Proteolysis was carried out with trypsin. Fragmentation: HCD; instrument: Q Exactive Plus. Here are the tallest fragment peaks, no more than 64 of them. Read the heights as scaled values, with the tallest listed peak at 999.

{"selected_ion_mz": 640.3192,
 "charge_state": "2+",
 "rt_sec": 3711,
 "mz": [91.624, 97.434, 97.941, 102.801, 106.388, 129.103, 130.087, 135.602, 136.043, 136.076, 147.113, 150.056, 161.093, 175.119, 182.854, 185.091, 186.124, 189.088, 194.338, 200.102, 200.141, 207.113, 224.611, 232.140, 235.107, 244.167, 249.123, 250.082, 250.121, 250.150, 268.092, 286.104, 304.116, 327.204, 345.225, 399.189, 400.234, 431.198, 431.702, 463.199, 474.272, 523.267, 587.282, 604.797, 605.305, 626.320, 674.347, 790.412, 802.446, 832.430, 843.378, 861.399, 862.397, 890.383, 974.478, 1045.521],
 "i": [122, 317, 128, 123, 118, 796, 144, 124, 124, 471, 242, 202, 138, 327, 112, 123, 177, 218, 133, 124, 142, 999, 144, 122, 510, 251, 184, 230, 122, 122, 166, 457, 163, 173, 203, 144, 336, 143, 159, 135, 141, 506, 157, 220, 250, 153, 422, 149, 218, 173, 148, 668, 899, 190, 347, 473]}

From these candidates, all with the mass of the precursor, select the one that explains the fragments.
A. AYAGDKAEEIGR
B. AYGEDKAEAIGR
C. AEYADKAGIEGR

Option A. Tally of matched b and y ions: 11 for A, 7 for B and 4 for C.

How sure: 99%
Explained peaks: 136.08 (immonium Y) | 175.12 (y1) | 207.11 (a2) | 232.14 (y2) | 235.11 (b2) | 345.23 (y3) | 474.27 (y4) | 523.27 (y10²⁺) | 604.80 (y11²⁺) | 674.35 (y6) | 802.45 (y7) | 974.48 (y9) | 1045.52 (y10)